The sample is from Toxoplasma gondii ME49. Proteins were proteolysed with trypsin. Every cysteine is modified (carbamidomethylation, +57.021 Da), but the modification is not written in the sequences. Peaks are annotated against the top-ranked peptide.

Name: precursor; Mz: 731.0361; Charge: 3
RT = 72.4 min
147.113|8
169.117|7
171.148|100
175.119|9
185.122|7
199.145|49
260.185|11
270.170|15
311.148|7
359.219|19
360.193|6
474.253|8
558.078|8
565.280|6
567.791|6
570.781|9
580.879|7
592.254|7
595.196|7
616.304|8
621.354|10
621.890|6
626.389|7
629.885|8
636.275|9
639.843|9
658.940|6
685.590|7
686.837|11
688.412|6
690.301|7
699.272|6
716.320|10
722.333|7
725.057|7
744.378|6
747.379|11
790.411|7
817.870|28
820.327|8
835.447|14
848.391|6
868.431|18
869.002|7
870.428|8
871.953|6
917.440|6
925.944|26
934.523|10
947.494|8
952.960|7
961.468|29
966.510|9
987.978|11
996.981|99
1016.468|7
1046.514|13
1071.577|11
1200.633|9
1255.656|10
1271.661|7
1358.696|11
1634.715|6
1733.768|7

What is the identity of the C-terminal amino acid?
Residue: lysine (K).

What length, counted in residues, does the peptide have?
Number of residues: 20.

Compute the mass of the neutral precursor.
2190.086 Da, i.e. (m/z − 1.00728) × 3.

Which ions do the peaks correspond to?
147.113 y1 +K; 621.354 y5; 835.447 y7 +DV; 934.523 y8 +V; 1071.577 y9 +H; 1200.633 y10 +E; 1271.661 y11 +A; 1358.696 y12 +S; 744.378 y13++ +E; 868.431 y15++ +TF; 925.944 y16++ +D; 961.468 y17++ +A; 996.981 y18++ +A; 1046.514 y19++ +V; 199.145 b2 +VV; 917.440 y16-NH3++; 987.978 y18-H2O++; 171.148 a2

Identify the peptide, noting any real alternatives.
VVAADTFESAEHVDVFDVIK
Estimated confidence: firm, 99%
Not ruled out: none

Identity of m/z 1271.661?
m/z 1271.661 = y11; the last 11 residues (AEHVDVFDVIK), charge 1+.

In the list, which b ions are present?
b2.

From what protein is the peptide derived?
Oxidoreductase, short chain dehydrogenase/reductase family protein (TGME49_231920, A0A125YJ58), residues 282 to 301.